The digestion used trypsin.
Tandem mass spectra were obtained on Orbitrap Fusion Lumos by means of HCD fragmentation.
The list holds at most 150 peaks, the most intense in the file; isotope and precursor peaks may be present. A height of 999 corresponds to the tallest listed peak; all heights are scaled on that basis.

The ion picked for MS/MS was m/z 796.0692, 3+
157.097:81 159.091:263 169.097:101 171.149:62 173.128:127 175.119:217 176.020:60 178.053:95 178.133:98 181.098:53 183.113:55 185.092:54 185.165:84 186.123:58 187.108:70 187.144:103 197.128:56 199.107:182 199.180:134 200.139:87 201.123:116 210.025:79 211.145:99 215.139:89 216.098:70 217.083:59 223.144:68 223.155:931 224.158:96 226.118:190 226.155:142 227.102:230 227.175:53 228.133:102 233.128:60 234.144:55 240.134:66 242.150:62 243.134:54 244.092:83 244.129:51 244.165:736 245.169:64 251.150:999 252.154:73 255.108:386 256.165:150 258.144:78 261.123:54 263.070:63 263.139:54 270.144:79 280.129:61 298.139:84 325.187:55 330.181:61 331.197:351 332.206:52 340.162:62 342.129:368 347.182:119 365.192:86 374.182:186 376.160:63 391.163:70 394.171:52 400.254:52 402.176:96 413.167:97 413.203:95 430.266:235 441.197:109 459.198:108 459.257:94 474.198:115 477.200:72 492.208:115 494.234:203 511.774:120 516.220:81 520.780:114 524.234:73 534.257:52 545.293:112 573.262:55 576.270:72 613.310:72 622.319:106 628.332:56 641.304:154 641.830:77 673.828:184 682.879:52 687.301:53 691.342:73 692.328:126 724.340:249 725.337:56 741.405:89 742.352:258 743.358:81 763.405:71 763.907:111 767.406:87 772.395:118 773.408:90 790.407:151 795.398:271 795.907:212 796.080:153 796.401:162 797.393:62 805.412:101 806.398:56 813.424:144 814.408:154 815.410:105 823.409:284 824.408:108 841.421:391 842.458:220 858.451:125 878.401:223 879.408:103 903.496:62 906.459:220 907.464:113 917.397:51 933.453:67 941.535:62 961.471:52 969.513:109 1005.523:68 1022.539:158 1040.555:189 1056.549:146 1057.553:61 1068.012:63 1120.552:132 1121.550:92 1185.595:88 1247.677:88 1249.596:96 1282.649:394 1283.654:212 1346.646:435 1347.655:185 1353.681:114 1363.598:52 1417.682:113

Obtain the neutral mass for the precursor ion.
That works out to 2385.186 Da: (m/z − 1.00728) × 3.

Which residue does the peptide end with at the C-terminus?
That is lysine (K).

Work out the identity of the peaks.
157.097: y3-H2O 2+, 169.097: AP internal, 173.128: TV-CO internal, 183.113: TV-H2O internal, 185.092: SP internal, 187.108: VS internal, 187.144: TL-CO internal, 197.128: TL-H2O internal, 199.107: PE-CO internal, 200.139: KA internal, 201.123: TV internal, 215.139: TL internal, 216.098: NE-CO internal, 223.155: a2, 224.158: a2 M+1, 226.155: y2-H2O, 227.102: PE internal, 228.133: LN internal, 244.092: NE internal, 244.165: y2, 245.169: y2 M+1, 251.150: b2, 252.154: b2 M+1, 263.070: M[Oxidation]D internal, 280.129: APE-H2O internal, 298.139: APE internal, 331.197: y3, 342.129: PED internal, 347.182: b3-H2O, 365.192: b3, 391.163: NEF internal, 400.254: TVKA internal, 413.167: APED internal, 430.266: y4, 441.197: PEDV internal, 477.200: TLM[Oxidation]D internal, 492.208: NEFT internal, 494.234: b4, 511.774: b9-H2O 2+, 520.780: b9 2+, 545.293: y5, 613.310: a5, 628.332: y6-CH4SO, 641.304: b5, 641.830: y12-CH4SO 2+, 673.828: y12 2+, 691.342: b12 2+, 692.328: y6, 724.340: b6-H2O, 725.337: b6-H2O M+1, 742.352: b6, 743.358: b6 M+1, 805.412: y7, 813.424: a7, 814.408: y15-NH3 2+, 823.409: b7-H2O, 824.408: b7-H2O M+1, 841.421: b7, 842.458: y8-CH4SO, 906.459: y8, 907.464: y8 M+1, 941.535: y9-CH4SO, 969.513: b8, 1005.523: y9, 1022.539: b9-H2O, 1040.555: b9, 1120.552: y10, 1121.550: y10 M+1, 1185.595: y11-CH4SO, 1249.596: y11, 1282.649: y12-CH4SO, 1283.654: y12-CH4SO M+1, 1346.646: y12, 1347.655: y12 M+1, 1353.681: y13-CH4SO, 1417.682: y13

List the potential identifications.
{"HLNEFTVKAPEDVTLM[Oxidation]DVSPK": "99%"}

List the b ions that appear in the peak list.
b2, b3, b4, b5, b6, b7, b8, b9 and b12.

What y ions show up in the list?
y2, y3, y4, y5, y6, y7, y8, y9, y10, y11, y12 and y13.

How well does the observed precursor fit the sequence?
Theoretical m/z = 796.0701, thus error = -1.2 ppm.